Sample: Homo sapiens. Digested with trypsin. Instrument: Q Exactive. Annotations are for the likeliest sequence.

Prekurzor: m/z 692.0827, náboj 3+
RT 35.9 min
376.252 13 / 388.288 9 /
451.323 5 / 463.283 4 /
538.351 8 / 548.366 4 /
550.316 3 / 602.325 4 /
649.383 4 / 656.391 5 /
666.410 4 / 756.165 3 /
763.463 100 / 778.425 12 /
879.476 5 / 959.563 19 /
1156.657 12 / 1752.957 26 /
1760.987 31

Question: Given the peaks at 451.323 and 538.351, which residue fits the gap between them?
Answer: The difference is 87.028, which corresponds to serine (S), residue mass 87.032.

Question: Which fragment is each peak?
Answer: 376.252 [b(1)+], 451.323 [y(1)+], 463.283 [b(2)+], 538.351 [y(2)+], 550.316 [b(3)+], 649.383 [b(4)+], 656.391 [b(7)++], 666.410 [y(4)+], 763.463 [y(5)+], 778.425 [b(5)+], 879.476 [b(6)+]

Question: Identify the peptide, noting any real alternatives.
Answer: (tmtpro)-ASSVETK(tmtpro)PGASK(tmtpro) [99%]

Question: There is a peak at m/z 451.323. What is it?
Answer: m/z 451.323, ion y(1)+, the last residue (K), charge 1+.

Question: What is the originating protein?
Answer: Histone H1.1 (H1-1, Q02539), residues 114 to 125.